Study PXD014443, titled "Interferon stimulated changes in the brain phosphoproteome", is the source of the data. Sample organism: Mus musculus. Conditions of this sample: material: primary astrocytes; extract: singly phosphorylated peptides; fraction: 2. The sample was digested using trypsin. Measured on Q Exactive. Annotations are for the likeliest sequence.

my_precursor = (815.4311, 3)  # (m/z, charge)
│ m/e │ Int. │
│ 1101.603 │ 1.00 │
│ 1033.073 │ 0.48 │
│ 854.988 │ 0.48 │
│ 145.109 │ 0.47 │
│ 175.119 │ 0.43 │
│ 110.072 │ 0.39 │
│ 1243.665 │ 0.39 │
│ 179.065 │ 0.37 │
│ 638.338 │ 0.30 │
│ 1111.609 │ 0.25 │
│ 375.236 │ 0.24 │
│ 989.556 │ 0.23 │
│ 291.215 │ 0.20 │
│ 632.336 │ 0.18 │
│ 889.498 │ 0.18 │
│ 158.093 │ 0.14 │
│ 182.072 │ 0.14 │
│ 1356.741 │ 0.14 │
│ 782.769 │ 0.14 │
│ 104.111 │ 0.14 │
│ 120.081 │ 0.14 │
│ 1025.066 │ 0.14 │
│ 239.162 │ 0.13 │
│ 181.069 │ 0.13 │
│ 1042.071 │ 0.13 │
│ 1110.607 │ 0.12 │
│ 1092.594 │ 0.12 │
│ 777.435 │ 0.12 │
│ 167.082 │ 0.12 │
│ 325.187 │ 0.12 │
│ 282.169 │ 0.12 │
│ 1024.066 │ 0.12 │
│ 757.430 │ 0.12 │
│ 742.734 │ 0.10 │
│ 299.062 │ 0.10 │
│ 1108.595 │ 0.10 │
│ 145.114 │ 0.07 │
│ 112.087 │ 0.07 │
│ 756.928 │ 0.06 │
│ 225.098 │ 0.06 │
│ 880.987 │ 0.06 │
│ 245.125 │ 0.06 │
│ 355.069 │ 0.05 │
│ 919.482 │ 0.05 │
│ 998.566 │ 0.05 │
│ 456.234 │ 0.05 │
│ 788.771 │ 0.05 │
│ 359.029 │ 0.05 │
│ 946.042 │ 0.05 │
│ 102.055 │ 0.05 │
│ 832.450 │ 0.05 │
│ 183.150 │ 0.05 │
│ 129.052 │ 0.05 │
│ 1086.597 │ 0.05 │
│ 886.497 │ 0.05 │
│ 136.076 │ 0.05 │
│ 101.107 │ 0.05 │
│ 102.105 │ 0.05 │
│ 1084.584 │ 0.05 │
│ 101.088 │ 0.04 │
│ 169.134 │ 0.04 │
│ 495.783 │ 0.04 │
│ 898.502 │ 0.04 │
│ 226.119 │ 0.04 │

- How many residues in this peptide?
  A total of 21 residues.

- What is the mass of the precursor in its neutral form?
  2443.271 Da, where the mass equals 3 times (m/z − 1.00728).

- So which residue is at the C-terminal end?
  Arginine (R).

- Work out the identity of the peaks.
  E immonium at 102.055 | H immonium at 110.072 | R-NH3 immonium at 112.087 | tag ion at 145.109 | y1-NH3 at 158.093 | y1 at 175.119 | y2-NH3 at 245.125 | b1 at 282.169 | PLN internal at 325.187 | y3 at 375.236 | b3 at 456.234 | b8-H3PO4 2+ at 495.783 | y6 at 632.336 | b5-H3PO4 at 638.338 | y14 2+ at 756.928 | precursor-H3PO4 3+ at 782.769 | y8 at 832.450 | y16 2+ at 854.988 | b16-H3PO4 2+ at 886.497 | y17-H3PO4 2+ at 889.498 | y9 at 919.482 | y18-H3PO4 2+ at 946.042 | y19-H3PO4 2+ at 989.556 | y20-H3PO4 2+ at 1033.073 | b20-H3PO4 2+ at 1086.597 | y12 at 1243.665 | y13 at 1356.741

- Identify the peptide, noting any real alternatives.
  1) [+144.1021]-HSSIS[+79.9663]PVRLPLNSSLGAELSR [firm]